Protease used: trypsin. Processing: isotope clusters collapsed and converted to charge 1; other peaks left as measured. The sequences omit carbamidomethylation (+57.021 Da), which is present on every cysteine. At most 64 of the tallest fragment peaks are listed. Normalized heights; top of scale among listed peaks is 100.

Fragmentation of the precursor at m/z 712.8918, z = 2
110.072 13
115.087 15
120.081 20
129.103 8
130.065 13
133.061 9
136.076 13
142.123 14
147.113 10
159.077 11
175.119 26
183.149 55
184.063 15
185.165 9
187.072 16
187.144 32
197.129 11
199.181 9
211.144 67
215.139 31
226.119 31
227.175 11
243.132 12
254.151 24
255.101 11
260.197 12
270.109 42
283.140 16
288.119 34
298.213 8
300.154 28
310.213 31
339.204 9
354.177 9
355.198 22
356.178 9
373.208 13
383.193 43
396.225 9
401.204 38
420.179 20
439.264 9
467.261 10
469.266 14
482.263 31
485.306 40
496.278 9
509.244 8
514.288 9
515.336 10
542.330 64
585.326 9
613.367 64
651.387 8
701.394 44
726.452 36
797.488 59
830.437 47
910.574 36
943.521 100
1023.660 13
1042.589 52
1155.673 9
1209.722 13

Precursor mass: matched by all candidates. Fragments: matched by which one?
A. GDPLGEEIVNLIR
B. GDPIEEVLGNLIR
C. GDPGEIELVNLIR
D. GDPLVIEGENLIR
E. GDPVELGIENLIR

D, i.e. GDPLVIEGENLIR. Match counts for b and y ions: 6 for A, 6 for B, 5 for C, 9 for D and 4 for E.

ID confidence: 99%
Labelled peaks:
  175.119 y(1)
  270.109 b(3)
  300.154 internal-IEG
  310.213 internal-PLV
  355.198 a(4)
  383.193 b(4)
  482.263 b(5)
  701.394 y(6)
  830.437 y(7)
  943.521 y(8)
  1042.589 y(9)
  1155.673 y(10)